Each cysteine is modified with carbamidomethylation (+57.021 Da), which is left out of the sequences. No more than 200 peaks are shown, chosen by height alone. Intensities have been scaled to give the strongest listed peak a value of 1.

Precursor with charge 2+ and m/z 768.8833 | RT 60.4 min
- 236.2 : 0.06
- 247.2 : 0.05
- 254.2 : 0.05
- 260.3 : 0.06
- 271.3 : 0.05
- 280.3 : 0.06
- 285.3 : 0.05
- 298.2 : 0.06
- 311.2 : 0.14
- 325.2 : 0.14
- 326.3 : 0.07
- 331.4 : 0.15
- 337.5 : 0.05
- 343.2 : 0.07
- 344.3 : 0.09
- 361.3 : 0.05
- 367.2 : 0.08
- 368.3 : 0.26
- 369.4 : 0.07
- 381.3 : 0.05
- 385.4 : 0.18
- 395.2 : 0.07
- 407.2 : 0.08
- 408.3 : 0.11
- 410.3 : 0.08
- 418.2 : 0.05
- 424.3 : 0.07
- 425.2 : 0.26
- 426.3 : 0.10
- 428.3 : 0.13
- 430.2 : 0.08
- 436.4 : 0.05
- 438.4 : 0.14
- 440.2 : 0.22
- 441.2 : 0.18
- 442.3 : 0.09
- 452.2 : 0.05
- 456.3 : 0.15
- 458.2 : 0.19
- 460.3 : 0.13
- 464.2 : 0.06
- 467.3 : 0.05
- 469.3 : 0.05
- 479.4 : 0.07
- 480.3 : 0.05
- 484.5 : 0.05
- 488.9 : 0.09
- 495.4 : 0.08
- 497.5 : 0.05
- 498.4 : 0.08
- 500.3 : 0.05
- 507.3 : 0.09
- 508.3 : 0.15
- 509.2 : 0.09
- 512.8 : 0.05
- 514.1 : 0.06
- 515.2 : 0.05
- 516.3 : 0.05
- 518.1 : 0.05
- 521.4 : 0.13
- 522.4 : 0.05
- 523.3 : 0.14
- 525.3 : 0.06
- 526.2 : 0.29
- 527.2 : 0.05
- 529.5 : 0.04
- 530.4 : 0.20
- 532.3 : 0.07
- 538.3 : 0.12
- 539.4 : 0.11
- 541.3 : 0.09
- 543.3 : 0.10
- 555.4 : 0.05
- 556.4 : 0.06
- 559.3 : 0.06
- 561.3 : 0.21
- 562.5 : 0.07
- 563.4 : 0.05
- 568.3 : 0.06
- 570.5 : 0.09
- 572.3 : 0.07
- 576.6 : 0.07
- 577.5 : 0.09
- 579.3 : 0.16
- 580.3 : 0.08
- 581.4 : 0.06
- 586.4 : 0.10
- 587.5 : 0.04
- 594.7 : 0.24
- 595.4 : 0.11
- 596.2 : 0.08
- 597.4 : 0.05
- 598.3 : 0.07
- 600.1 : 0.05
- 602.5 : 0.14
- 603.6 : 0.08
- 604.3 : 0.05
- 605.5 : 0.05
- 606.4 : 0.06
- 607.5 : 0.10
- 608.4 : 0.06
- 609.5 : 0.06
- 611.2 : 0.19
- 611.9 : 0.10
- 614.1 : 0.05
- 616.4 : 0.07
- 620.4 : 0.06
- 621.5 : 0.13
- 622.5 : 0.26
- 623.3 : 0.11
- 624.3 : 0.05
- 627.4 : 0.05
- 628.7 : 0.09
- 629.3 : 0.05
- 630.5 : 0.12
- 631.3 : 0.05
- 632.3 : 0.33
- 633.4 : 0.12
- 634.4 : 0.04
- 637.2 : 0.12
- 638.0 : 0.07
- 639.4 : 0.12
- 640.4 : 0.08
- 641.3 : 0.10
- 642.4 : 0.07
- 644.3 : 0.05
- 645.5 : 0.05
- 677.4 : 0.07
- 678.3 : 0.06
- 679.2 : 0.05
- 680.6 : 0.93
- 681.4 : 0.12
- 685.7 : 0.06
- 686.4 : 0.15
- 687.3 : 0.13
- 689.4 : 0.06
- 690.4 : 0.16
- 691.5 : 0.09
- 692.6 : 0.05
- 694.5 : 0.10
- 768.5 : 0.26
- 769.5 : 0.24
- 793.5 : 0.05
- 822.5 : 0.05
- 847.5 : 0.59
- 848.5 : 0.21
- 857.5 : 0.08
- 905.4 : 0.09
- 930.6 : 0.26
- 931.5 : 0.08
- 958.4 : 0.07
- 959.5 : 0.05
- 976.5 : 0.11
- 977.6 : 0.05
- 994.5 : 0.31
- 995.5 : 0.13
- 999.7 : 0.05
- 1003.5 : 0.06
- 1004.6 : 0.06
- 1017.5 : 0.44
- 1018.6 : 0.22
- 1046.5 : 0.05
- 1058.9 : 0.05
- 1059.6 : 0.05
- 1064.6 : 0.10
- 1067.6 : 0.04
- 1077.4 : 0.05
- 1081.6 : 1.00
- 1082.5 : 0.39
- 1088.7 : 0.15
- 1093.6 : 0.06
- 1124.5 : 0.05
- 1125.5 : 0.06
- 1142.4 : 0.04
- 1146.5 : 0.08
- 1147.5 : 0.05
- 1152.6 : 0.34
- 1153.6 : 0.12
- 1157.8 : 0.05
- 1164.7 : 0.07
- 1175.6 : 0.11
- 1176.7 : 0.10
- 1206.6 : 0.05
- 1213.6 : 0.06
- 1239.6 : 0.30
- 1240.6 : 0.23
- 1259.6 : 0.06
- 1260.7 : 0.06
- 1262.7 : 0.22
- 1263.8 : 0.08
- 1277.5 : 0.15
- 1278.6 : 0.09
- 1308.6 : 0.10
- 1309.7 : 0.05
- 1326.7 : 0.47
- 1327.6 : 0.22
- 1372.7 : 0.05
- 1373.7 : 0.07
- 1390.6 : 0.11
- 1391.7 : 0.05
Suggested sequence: LPSSASM[+15.9949]TNATEAIK
Confidence: very high, 99%
Other candidates: none found
Formula: C63H109N17O25S | Error: +1.3 ppm | Explained intensity: 32% | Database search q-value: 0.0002 | Protein match: Adventurous gliding motility protein S (aglS, Q6MMZ0) | Residues: 54-68 | Observed mass: 1535.752 Da | Order taken from the database: L1-P2, T8-N9, I14-K15
Ions assigned:
y2	260.3
y3	331.4
y4	460.3
y5	561.3
y6	632.3
y8	847.5
y9	994.5
y10	1081.6
y10++	541.3
y11	1152.6
y12	1239.6
y13	1326.7
b3	298.2
b5	456.3
b6	543.3
b7	690.4
b9	905.4
b10	976.5
b11	1077.4
b12	1206.6
b13	1277.5
y13-H2O	1308.6
b3-H2O	280.3
b4-H2O	367.2
b6-H2O	525.3
b11-H2O	1059.6
b13-H2O	1259.6
b14-H2O	1372.7
b14-NH3	1373.7
a5	428.3
y5 M+1	562.5
y6 M+1	633.4
b7 M+1	691.5
y8 M+1	848.5
y9 M+1	995.5
y10 M+1	1082.5
y11 M+1	1153.6
y12 M+1	1240.6
b13-H2O M+1	1260.7
b13 M+1	1278.6
y13-H2O M+1	1309.7
y13 M+1	1327.6

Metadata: Conditions of this sample: organism: Bdellovibrio bacteriovorus; material: cells; extract: sucrose gradient top fraction (soluble cytosolic proteins); method: LTQ Orbitrap Velos, CID, 120 min stepped gradient. Digested with trypsin. Fragmented using CID. Fragment masses are of low resolution, good to about 0.5 m/z.